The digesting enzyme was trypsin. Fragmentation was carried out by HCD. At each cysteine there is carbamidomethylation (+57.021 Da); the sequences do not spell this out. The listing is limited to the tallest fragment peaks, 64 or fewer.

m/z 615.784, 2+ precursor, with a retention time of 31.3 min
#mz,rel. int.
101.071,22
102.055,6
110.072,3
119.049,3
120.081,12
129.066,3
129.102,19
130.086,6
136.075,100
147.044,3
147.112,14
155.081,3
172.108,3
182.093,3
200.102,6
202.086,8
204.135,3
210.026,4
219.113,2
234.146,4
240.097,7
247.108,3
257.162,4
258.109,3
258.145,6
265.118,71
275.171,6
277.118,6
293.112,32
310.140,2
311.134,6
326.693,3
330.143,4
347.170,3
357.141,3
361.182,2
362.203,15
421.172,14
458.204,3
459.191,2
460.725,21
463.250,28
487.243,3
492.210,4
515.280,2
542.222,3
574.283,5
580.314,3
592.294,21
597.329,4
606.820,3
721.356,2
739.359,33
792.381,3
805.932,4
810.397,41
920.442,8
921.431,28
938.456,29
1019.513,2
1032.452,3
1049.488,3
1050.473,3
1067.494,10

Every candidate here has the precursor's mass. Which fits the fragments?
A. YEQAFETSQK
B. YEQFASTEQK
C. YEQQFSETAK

Select A (YEQAFETSQK). b and y ions that find a matching peak: 12 for A, 8 for B and 6 for C.

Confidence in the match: 99%
What each peak is: y1 +K = 147.112; y2 +Q = 275.171; y3 +S = 362.203; y4 +T = 463.250; y5 +E = 592.294; y6 +F = 739.359; y7 +A = 810.397; y8 +Q = 938.456; y9 +E = 1067.494; b2 +YE = 293.112; b3 +Q = 421.172; b4 +A = 492.210; y1-H2O = 129.102; y1-NH3 = 130.086; y2-H2O = 257.162; y2-NH3 = 258.145; y5-H2O = 574.283; y6-H2O = 721.356; y6-H2O²⁺ = 361.182; y7-H2O = 792.381; y8-H2O = 920.442; y8-NH3 = 921.431; y8-H2O²⁺ = 460.725; y9-H2O = 1049.488; y9-NH3 = 1050.473; a2 = 265.118; int QA-CO = 172.108; int QA = 200.102; int AF = 219.113; int EQ-H2O = 240.097; int EQ = 258.109; int FE = 277.118; int QAF = 347.170; Q immonium = 101.071; E immonium = 102.055; F immonium = 120.081; Y immonium = 136.075